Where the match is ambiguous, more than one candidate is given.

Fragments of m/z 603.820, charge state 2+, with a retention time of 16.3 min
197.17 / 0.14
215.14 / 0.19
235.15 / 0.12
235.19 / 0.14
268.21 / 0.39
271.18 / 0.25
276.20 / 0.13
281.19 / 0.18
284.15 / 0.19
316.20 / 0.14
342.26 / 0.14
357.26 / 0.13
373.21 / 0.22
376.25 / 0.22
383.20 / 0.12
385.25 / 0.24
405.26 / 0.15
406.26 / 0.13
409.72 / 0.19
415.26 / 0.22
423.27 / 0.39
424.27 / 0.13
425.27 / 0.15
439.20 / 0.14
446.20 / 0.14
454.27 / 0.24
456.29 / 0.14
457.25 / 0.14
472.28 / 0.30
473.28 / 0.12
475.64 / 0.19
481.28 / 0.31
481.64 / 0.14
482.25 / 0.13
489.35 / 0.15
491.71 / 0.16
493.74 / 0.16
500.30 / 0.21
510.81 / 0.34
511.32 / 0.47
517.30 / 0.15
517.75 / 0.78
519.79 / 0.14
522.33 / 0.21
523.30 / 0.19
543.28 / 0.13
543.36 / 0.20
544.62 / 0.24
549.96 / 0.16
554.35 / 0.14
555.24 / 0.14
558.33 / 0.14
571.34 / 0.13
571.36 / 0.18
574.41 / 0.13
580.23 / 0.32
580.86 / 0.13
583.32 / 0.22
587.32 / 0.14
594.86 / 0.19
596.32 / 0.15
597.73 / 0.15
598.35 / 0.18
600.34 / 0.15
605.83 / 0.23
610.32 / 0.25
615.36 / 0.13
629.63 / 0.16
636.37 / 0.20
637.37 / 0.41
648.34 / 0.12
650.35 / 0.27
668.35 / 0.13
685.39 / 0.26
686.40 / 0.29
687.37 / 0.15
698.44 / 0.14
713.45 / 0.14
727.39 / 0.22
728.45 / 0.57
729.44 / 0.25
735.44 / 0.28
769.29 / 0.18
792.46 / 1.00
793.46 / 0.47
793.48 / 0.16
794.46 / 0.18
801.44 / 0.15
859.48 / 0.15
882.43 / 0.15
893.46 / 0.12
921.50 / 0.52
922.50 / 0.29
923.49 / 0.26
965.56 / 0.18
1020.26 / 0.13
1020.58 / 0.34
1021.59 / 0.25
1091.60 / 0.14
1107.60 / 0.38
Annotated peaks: 423.27 -> y3 | 522.33 -> y4 | 636.37 -> y5 | 735.44 -> y6 | 792.46 -> y7 | 921.50 -> y8 | 1020.58 -> y9 | 510.81 -> y9 2+ | 1107.60 -> y10 | 415.26 -> b4 | 472.28 -> b5 | 571.36 -> b6 | 685.39 -> b7 | 276.20 -> y2-H2O | 405.26 -> y3-H2O | 268.21 -> b3-H2O | 454.27 -> b5-H2O | 668.35 -> b7-NH3 | 594.86 -> precursor-H2O 2+ | 424.27 -> y3 iso1 | 473.28 -> b5 iso1 | 793.46 -> y7 iso1 | 922.50 -> y8 iso1 | 1021.59 -> y9 iso1
Best candidate: VSVEGVNVEKF
Reliability: high, 99%
Calculated monoisotopic mass: 1205.6292 Da
Intensity explained: 33%
Backbone bonds with an ion: 8 of 10
Measured neutral mass: 1205.625 Da

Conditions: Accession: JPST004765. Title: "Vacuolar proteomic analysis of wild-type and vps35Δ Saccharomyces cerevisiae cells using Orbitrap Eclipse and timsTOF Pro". Origin (species): Saccharomyces cerevisiae. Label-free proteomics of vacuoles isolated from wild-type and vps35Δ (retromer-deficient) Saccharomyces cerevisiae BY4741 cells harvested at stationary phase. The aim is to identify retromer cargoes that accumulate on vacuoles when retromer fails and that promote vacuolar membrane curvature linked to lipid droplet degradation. Experimental condition: strain: BY4741; material: isolated vacuoles; genotype: vps35 deletion; time: stationary phase. The sample was digested using trypsin. Low-resolution MS/MS; allow 0.5 m/z on fragment masses.